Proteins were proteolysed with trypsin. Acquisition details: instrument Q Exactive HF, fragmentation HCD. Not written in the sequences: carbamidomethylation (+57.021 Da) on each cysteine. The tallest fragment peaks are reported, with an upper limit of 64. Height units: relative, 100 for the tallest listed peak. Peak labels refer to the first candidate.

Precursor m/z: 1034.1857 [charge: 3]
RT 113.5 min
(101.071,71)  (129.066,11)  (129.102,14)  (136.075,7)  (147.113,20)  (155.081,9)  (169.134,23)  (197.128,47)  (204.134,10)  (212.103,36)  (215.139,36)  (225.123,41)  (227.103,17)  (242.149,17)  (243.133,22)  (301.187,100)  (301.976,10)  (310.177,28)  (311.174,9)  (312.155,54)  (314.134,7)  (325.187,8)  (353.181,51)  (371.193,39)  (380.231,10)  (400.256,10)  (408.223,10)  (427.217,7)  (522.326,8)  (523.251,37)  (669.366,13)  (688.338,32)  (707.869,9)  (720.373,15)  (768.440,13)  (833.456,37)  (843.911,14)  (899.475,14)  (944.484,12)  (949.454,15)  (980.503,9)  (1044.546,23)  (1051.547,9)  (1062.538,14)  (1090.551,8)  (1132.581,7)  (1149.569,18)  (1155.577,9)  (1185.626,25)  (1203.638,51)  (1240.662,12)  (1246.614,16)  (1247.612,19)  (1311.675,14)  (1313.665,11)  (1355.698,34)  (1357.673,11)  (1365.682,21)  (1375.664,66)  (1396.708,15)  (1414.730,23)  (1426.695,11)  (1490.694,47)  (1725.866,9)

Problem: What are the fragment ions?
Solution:
147.113	y1 +K
310.177	y2 +Y
522.326	y4 +LV
669.366	y5 +M(+15.99)
768.440	y6 +V
899.475	y7 +M
1062.538	y8 +Y
1149.569	y9 +S
1375.664	y11 +PE
688.338	y11 2+
1490.694	y12 +D
843.911	y14 2+ +PV
949.454	y16 2+ +PN
1365.682	y24 2+
243.133	b2 +EL
371.193	b3 +Q
1090.551	b10
1203.638	b11 +L
1414.730	b13 +PN
707.869	b13 2+
1725.866	b16 +PVD
129.102	y1-H2O
1311.675	y11-CH4SO
1426.695	y12-CH4SO
225.123	b2-H2O
353.181	b3-H2O
1185.626	b11-H2O
215.139	a2
169.134	int. PV-CO
197.128	int. PV
212.103	int. PN
227.103	int. PE
242.149	int. LQ
311.174	int. NPV
312.155	int. PVD
314.134	int. PES
325.187	int. LPN
408.223	int. PNPV
427.217	int. PSLE
523.251	int. PNPVD
101.071	imm(Q)
136.075	imm(Y)

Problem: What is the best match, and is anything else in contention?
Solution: ELQPSLEGHVLPNPVDPESYMVM(+15.99)LVYK, 99%

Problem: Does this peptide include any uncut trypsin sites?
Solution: No site was missed.

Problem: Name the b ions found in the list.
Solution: b2, b3, b10, b11, b13 and b16.

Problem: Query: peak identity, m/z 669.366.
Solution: That peak, m/z 669.366, is y5: the last 5 residues (MLVYK), charge 1+.

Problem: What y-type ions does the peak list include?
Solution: y1, y2, y4, y5, y6, y7, y8, y9, y11, y12, y14, y16 and y24.